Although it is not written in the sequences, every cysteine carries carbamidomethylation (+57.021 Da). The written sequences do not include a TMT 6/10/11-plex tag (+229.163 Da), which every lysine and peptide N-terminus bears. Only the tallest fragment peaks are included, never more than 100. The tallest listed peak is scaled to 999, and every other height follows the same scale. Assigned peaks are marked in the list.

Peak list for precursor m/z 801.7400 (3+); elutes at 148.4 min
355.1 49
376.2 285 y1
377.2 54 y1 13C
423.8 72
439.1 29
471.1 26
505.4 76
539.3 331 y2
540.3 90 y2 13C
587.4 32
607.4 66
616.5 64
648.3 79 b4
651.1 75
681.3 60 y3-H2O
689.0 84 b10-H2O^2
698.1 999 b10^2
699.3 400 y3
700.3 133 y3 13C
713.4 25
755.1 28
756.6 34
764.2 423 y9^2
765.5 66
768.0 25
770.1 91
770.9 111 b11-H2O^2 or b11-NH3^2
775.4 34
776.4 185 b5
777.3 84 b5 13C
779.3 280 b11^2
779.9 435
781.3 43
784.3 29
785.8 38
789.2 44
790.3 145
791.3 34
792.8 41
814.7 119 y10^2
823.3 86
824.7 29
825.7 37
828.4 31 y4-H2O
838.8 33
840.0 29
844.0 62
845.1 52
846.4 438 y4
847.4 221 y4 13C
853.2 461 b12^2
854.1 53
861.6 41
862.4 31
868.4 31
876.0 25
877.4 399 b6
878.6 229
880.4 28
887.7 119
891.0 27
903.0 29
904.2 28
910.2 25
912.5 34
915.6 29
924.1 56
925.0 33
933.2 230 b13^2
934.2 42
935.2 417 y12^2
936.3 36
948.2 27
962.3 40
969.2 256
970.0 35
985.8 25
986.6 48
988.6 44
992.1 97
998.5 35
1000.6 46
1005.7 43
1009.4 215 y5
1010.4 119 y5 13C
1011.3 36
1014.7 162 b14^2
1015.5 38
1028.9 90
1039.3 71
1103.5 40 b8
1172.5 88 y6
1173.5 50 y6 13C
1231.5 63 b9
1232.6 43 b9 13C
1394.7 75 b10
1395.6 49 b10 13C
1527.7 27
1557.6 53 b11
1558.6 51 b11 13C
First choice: AFSIQTPEQYYFCYK [very strong]
Formula: C108[13C]8H165N21[15N]2O30S; Explained intensity: 65%; Bonds covered: 11 of 14; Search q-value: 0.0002; Source protein: Tyrosine-protein phosphatase non-receptor type 9 (PTPN9, P43378); Protein positions: 555-569; Taxon: Homo sapiens

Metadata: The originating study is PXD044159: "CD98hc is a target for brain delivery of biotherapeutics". The sample was sourced from Homo sapiens. Proteins were proteolysed with trypsin. The instrument was Orbitrap Fusion, and the fragmentation method was CID. Fragments were measured at unit resolution, so match them within 0.5 m/z.